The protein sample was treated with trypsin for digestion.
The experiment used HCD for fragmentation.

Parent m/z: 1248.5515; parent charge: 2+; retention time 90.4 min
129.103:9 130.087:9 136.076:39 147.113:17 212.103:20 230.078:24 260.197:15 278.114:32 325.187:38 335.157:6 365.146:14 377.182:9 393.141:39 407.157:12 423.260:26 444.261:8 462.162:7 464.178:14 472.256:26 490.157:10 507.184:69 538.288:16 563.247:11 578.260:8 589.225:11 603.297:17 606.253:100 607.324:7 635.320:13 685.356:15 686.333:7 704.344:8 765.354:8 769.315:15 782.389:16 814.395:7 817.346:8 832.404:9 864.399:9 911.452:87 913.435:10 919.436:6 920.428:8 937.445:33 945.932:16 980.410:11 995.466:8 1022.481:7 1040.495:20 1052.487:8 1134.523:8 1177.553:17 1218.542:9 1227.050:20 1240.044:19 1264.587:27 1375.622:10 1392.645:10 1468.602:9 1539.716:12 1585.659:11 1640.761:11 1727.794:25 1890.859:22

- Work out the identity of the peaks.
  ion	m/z
b5	606.253
y7	911.452
b4	507.184
b3	393.141
imm Y	136.076
int(YN)	278.114
y10	1264.587
y3	423.260
y14	1727.794
b2	230.078
y15	1890.859
y8	1040.495
prec-NH3²⁺	1240.044
y1	147.113
y9	1177.553
y15²⁺	945.932
y4	538.288
b6	769.315
y5	685.356
y2	260.197
a3	365.146
y12	1539.716
int(EYN)	407.157
b5-NH3	589.225
y13	1640.761
b13	1585.659
y11-NH3	1375.622
b4-NH3	490.157
y11	1392.645
y1-H2O	129.103
y1-NH3	130.087
y14²⁺	864.399
int(YNV)	377.182
y16²⁺	995.466
a5	578.260
y17²⁺	1052.487
y8-H2O	1022.481
y6	814.395

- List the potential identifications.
  (carb)-GEYNVYSTFQSHEPEFDYLK
Match confidence: secure, 99%
Other candidates: none

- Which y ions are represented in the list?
  y1, y2, y3, y4, y5, y6, y7, y8, y9, y10, y11, y12, y13, y14, y15, y16 and y17.

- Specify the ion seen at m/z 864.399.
  The peak at m/z 864.399 is assigned to y14²⁺, which represents the last 14 residues (STFQSHEPEFDYLK), charge 2+.

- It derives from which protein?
  Serine/threonine-protein phosphatase 2A 55 kDa regulatory subunit B alpha isoform (PPP2R2A, P63151), residues 69 to 88; it is shared, with other genes numbering 2.